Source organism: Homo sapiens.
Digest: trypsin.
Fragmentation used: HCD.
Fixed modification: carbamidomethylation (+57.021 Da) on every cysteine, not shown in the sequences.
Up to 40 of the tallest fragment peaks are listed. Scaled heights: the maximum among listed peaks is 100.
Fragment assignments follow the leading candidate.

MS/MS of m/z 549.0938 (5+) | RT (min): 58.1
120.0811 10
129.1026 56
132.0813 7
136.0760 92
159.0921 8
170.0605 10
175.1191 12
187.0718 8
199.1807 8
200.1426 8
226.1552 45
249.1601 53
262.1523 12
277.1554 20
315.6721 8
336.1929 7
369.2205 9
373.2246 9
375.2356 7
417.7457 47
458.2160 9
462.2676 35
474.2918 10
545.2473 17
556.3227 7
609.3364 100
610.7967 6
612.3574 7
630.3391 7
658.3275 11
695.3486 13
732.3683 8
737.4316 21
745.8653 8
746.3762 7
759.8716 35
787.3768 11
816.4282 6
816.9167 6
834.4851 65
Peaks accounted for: 175.1191 is y1 | 262.1523 is y2 | 375.2356 is y3 | 462.2676 is y4 | 609.3364 is y5 | 737.4316 is y6 | 369.2205 is y6++ | 834.4851 is y7 | 417.7457 is y7++ | 474.2918 is y8++ | 612.3574 is y10++ | 458.2160 is b3 | 545.2473 is b4 | 658.3275 is b5 | 787.3768 is b6 | 695.3486 is b11++ | 759.8716 is b12++ | 630.3391 is a5 | 187.0718 is int(GE) | 226.1552 is int(PK) | 249.1601 is int(LY-CO) | 277.1554 is int(LY) | 373.2246 is int(PKF) | 120.0811 is immonium F | 136.0760 is immonium Y | 159.0921 is immonium W
Proposed peptide: WRDSLEFREIGELYLPKFSISR
Match confidence: very high
Competing matches: nothing close
PTMs: none
Formula: C127H193N33O35
Error: -0.4 ppm
Cleavages seen: 14 of 21
Protein match: Alpha-1-antichymotrypsin (SERPINA3, P01011)
Organism: Homo sapiens
Order taken from the database: W1-D3, F7-G11, L13-Y14